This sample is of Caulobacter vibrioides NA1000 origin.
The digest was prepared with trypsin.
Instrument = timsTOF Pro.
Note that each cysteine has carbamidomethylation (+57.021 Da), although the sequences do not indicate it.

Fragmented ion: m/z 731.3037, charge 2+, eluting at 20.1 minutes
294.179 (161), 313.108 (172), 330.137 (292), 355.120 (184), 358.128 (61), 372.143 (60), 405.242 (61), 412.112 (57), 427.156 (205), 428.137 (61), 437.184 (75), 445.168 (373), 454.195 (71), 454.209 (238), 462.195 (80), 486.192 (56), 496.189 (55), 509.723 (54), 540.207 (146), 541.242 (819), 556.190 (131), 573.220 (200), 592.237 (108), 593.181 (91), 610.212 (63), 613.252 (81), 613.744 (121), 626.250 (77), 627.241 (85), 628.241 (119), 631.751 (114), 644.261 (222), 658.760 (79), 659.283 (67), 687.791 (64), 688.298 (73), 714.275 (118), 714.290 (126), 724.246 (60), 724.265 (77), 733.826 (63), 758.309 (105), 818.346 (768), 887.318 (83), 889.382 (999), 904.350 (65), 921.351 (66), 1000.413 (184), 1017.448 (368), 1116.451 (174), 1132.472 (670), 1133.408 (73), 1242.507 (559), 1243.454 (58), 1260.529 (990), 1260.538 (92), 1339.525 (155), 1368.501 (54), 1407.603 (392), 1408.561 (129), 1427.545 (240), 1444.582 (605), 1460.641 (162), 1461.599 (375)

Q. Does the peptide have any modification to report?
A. None to report.

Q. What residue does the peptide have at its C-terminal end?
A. Lysine [K].

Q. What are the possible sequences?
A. SNQDQANYSCFK
Certainty: 99%
Also possible: none found

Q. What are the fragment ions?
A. y2 = 294.179, b3-NH3 = 313.108, b3 = 330.137, b4-H2O = 427.156, b4-NH3 = 428.137, y3-NH3 = 437.184, b4 = 445.168, y3 = 454.209, NQDQ internal = 486.192, y4 = 541.242, b5-NH3 = 556.190, b5 = 573.220, b6-H2O = 626.250, b6-NH3 = 627.241, b6 = 644.261, y11²⁺ = 687.791, y11²⁺ M+1 = 688.298, b7 = 758.309, y6 = 818.346, y7 = 889.382, b8-NH3 = 904.350, b8 = 921.351, y8-NH3 = 1000.413, y8 = 1017.448, y9 = 1132.472, y10-H2O = 1242.507, y10 = 1260.529, precursor = 1461.599

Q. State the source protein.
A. Delta 3,5-delta2,4-dienoyl-CoA isomerase (CCNA_00358, A0A0H3C541), residues 2 to 13.